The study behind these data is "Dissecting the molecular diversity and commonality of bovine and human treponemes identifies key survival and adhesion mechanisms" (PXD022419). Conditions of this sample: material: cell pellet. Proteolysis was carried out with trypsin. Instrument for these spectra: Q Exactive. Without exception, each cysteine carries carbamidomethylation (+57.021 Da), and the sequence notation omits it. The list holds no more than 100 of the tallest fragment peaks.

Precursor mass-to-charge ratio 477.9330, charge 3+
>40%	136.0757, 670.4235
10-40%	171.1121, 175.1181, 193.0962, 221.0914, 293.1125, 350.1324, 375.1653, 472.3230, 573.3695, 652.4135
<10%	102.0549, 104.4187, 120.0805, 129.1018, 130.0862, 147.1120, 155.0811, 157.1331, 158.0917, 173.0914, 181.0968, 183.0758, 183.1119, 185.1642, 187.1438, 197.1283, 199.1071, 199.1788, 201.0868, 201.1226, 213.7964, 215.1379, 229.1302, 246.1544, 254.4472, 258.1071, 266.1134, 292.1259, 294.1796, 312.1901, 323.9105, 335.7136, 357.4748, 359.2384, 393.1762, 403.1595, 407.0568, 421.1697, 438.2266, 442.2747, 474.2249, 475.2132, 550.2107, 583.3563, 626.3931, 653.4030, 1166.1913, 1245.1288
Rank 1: EAGYEVIPTLIAR
Match probability: 0.99
PTMs: none
Calculated mass: 1430.7769 Da
Cleavages seen: 10 of 12
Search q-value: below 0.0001
Source protein: Microcystin LR degradation protein MlrC (HMPREF9195_01394, A0AA87NPS9)
Protein positions: 55-67
Order not fixed by the main ion series: E1-A2, V6-I7
Peak annotations: [(102.0549, "a1"), (136.0757, "immonium Y"), (158.0917, "y1-NH3"), (171.1121, "int. PT-CO"), (173.0914, "a2"), (175.1181, "y1"), (181.0968, "int. PT-H2O"), (183.0758, "b2-H2O"), (187.1438, "int. TL-CO"), (193.0962, "int. GY-CO"), (197.1283, "int. TL-H2O"), (199.1071, "int. PT"), (201.0868, "b2"), (215.1379, "int. TL"), (221.0914, "int. GY"), (229.1302, "y2-NH3"), (246.1544, "y2"), (258.1071, "b3"), (292.1259, "int. AGY"), (293.1125, "int. YE"), (294.1796, "int. IPT-H2O"), (312.1901, "int. IPT"), (335.7136, "y6^2"), (350.1324, "int. GYE"), (359.2384, "y3"), (393.1762, "a4"), (403.1595, "b4-H2O"), (421.1697, "b4"), (472.3230, "y4"), (550.2107, "b5"), (573.3695, "y5"), (652.4135, "y6-H2O"), (653.4030, "y6-NH3"), (670.4235, "y6")]